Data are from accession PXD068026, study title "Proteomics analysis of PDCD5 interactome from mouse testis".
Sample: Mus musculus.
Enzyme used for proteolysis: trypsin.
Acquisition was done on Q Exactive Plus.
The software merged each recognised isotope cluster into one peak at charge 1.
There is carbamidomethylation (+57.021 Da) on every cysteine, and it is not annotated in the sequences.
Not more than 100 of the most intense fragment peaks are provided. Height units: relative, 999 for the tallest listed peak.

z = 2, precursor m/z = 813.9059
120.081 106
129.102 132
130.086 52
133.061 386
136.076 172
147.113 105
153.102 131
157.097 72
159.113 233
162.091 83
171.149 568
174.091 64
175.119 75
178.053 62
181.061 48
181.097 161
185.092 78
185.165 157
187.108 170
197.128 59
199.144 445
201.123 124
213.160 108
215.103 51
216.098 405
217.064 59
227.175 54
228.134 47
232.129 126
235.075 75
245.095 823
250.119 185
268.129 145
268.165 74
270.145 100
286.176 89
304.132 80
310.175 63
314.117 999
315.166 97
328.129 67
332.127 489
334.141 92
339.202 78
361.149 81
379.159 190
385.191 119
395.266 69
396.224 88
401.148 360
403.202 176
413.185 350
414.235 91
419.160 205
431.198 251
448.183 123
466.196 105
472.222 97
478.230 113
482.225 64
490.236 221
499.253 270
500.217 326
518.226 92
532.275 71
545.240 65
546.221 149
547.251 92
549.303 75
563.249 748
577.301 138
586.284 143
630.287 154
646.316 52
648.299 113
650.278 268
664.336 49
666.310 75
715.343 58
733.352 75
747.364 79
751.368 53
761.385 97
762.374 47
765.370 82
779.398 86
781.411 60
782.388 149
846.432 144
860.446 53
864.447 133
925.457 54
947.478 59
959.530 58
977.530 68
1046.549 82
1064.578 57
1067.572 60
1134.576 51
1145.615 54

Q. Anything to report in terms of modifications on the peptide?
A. Yes, oxidation on M12.

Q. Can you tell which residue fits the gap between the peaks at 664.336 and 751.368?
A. Between the peaks lies a gap of 87.032, matching serine (S), for which the residue mass is 87.032.

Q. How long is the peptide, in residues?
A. A total of 15 residues.

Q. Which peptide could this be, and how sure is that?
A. VVSQYSSLLSPM[Oxidation]SVN - 99%

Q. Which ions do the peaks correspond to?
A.
133.06,y_1
232.13,y_2
466.20,y_4
563.25,y_5
650.28,y_6
199.14,b_2
286.18,b_3
414.24,b_4
577.30,b_5
664.34,b_6
751.37,b_7
864.45,b_8
977.53,b_9
215.10,y_2-NH3
448.18,y_4-H2O
499.25,y_5-CH4SO
545.24,y_5-H2O
546.22,y_5-NH3
586.28,y_6-CH4SO
268.17,b_3-H2O
396.22,b_4-H2O
646.32,b_6-H2O
733.35,b_7-H2O
846.43,b_8-H2O
959.53,b_9-H2O
1046.55,b_10-H2O
171.15,a_2
549.30,a_5
314.12,int. SPM[Oxidation]-H2O
315.17,int. VSQ
332.13,int. SPM[Oxidation]
334.14,int. M[Oxidation]SV
361.15,int. SQY-H2O
379.16,int. SQY
419.16,int. SPM[Oxidation]S
431.20,int. PM[Oxidation]SV
478.23,int. VSQY
136.08,immonium Y

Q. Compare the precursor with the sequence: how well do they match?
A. Compared with the calculated m/z (813.9058), the error amounts to +0.1 ppm.

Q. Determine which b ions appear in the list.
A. b2, b3, b4, b5, b6, b7, b8 and b9.